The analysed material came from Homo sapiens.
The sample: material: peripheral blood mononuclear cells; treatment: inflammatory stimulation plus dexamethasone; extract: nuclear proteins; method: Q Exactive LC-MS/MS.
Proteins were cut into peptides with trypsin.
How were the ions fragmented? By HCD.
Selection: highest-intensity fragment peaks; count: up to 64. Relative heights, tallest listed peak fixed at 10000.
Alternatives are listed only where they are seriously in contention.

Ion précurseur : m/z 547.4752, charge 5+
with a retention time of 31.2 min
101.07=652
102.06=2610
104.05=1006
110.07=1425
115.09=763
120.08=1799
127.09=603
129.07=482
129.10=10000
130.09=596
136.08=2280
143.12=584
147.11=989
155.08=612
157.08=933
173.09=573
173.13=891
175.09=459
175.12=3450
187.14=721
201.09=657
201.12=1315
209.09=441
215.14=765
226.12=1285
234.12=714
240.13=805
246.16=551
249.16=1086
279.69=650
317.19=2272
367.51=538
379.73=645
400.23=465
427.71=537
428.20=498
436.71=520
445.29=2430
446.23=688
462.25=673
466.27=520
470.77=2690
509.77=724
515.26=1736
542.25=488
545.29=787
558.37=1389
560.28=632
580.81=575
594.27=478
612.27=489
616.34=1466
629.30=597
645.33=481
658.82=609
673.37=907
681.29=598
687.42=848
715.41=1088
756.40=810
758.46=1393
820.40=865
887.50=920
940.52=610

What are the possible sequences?
KRDDNKDIDSEKEAAMEAEIKAAR
Reliability: 99%

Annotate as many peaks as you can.
175.12  y1
246.16  y2
317.19  y3
445.29  y4
558.37  y5
279.69  y5++
687.42  y6
758.46  y7
379.73  y7++
887.50  y8
509.77  y9++
545.29  y10++
580.81  y11++
645.33  y12++
400.23  b3
515.26  b4
629.30  b5
436.71  b7++
367.51  b9+++
612.27  b5-NH3
427.71  b7-H2O++
428.20  b7-NH3++
102.06  imm(E)
104.05  imm(M)

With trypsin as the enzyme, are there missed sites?
Yes: after K1, R2, K6, K12 and K21 (5 in all).

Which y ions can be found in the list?
y1, y2, y3, y4, y5, y6, y7, y8, y9, y10, y11 and y12.

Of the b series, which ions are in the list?
b3, b4, b5, b7 and b9.